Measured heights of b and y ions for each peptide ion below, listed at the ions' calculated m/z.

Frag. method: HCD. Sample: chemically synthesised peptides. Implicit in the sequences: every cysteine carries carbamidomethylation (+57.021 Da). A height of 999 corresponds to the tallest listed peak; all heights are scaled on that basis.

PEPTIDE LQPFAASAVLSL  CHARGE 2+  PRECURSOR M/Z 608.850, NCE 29
132.102 340 y_1
219.134 999 y_2
242.150 729 b_2
332.218 180 y_3
486.271 30 b_4
557.308 60 b_5
628.345 100 b_6
715.377 60 b_7
786.414 410 b_8
885.483 490 b_9
975.551 170 y_10
998.567 80 b_10

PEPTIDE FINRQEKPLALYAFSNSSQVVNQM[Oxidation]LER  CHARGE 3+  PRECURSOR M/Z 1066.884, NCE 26
175.119 285 y_1
304.162 143 y_2
417.246 214 y_3
531.304 143 b_4
563.822 71 b_9++
564.281 214 y_4
599.341 214 b_10++
655.883 500 b_11++
659.362 71 b_5
692.340 285 y_5
737.414 357 b_12++
772.933 571 b_13++
788.405 571 b_6
806.383 999 y_6
846.467 500 b_14++
889.983 285 b_15++
905.451 928 y_7
916.500 785 b_7
944.947 71 y_16++
947.005 571 b_16++
990.521 285 b_17++
1004.519 642 y_8
1034.036 143 b_18++
1098.066 357 b_19++
1126.637 214 b_9
1132.578 357 y_9
1142.076 71 y_20++
1147.600 571 b_20++
1197.134 428 b_21++
1219.610 500 y_10
1254.156 143 b_22++
1306.642 642 y_11
1310.758 214 b_11
1420.685 428 y_12
1473.821 143 b_12
1507.717 571 y_13
1544.858 143 b_13
1654.785 357 y_14
1725.823 143 y_15
1888.886 71 y_16

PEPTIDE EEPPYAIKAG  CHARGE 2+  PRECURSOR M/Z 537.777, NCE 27
147.076 20 y_2
259.092 70 b_2
275.171 40 y_3
360.208 50 y_7++
388.255 20 y_4
408.734 999 y_8++
459.293 30 y_5
622.356 20 y_6
719.409 100 y_7
800.383 20 b_7
816.461 210 y_8

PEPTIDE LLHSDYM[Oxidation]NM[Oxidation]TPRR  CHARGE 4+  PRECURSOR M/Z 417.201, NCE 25
175.119 55 y_1
214.640 14 y_3++
227.175 41 b_2
265.164 41 y_4++
283.650 96 b_5++
313.150 41 y_7+++
338.682 96 y_5++
364.234 68 b_3
365.182 27 b_6++
367.504 164 y_8+++
395.703 999 y_6++
438.700 14 b_7++
469.221 506 y_7++
480.543 287 y_11+++
495.721 14 b_8++
518.238 452 y_12+++
550.752 110 y_8++
566.293 287 b_5
608.266 27 y_9++
651.782 219 y_10++
720.311 14 y_11++
729.357 205 b_6

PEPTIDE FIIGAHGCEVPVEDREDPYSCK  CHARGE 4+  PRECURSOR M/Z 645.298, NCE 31
147.113 100 y_1
261.160 320 b_2
307.143 160 y_2
394.175 140 y_3
493.232 10 b_9++
498.889 70 y_12+++
527.735 70 y_8++
557.239 10 y_4
585.248 90 y_9++
639.361 20 b_6
649.770 40 y_10++
654.292 500 y_5
692.963 260 y_17+++
699.304 50 y_11++
716.642 70 y_18+++
735.649 280 y_19+++
747.830 420 y_12++
773.344 999 y_20+++
797.364 50 y_13++
811.039 90 y_21+++
811.360 150 b_21+++
856.413 10 b_8
861.886 20 y_14++
941.901 40 y_15++
962.947 30 b_17++
970.412 180 y_16++
985.456 90 b_9
1038.941 30 y_17++
1084.524 30 b_10
1298.532 10 y_10
1494.653 40 y_12

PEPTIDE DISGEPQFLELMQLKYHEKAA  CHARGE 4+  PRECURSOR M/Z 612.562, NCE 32
161.092 50 y_2
229.118 340 b_2
289.187 150 y_3
316.150 60 b_3
418.230 80 y_4
480.269 20 y_8++
502.214 60 b_5
544.298 40 y_9++
555.289 90 y_5
574.308 20 y_14+++
609.819 100 y_10++
649.345 999 y_16+++
666.361 140 y_11++
718.352 120 y_6
727.326 50 b_7
730.882 280 y_12++
787.424 310 y_13++
846.447 80 y_7
860.958 400 y_14++
874.394 40 b_8
924.987 100 y_15++
959.531 80 y_8
973.514 400 y_16++
1087.589 40 y_9
1218.630 50 y_10

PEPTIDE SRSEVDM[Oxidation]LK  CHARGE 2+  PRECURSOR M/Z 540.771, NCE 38
147.113 310 y_1
244.140 30 b_2
260.197 100 y_2
331.172 20 b_3
337.659 40 b_6++
407.232 30 y_3
460.215 160 b_4
559.283 100 b_5
674.310 999 b_6
821.346 150 b_7
837.402 20 y_7
934.430 10 b_8

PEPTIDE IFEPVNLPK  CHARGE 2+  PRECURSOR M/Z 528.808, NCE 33
147.113 120 y_1
244.166 260 y_2
261.160 470 b_2
334.211 130 y_6++
357.250 90 y_3
390.202 50 b_3
471.293 160 y_4
570.361 60 y_5
667.414 999 y_6
700.366 90 b_6
796.456 500 y_7
910.503 30 b_8
943.525 290 y_8

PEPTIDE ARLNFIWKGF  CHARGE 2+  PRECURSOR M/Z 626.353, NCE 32
166.086 170 y_1
223.108 80 y_2
351.203 280 y_3
451.256 40 b_7++
455.272 50 b_4
537.282 70 y_4
543.814 280 b_9++
602.341 370 b_5
715.425 999 b_6
901.504 969 b_7
1024.562 30 y_8
1029.599 130 b_8